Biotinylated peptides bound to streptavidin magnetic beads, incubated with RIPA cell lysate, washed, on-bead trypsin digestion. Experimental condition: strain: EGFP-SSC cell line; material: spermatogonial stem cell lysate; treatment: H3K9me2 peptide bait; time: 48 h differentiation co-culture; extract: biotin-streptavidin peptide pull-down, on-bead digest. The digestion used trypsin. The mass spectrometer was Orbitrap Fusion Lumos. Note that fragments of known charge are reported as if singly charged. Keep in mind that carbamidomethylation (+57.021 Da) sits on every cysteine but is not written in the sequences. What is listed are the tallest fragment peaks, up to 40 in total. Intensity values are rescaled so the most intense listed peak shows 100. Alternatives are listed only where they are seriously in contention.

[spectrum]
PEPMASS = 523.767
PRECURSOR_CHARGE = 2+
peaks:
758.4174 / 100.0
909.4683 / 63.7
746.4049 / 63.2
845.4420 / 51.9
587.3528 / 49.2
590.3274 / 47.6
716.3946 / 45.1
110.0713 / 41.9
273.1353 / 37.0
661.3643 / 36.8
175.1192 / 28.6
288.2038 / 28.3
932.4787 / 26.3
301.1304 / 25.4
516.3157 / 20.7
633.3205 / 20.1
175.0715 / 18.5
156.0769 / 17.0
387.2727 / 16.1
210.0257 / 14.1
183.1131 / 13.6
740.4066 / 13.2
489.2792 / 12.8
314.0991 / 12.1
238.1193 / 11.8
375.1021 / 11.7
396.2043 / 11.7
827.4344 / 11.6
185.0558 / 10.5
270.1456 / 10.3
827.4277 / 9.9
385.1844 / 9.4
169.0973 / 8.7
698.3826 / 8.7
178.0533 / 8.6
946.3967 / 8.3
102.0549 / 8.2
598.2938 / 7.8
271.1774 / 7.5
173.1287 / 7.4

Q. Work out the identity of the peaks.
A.
y1 +R 175.1192
y2 +L 288.2038
y5 +SEE 633.3205
y6 +L 746.4049
y7 +Y 909.4683
b2 +HY 301.1304
y2-17 271.1774
b3-18 396.2043
a2 273.1353
Imm-E 102.0549
Imm-H 110.0713

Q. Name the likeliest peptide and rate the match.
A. HYLSEELR
Assignment confidence: 99%
Other possibilities: none

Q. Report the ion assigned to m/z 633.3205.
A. Ion: y5. m/z: 633.3205. Corresponds to the last 5 residues (SEELR), charge 1+.

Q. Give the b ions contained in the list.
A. b2.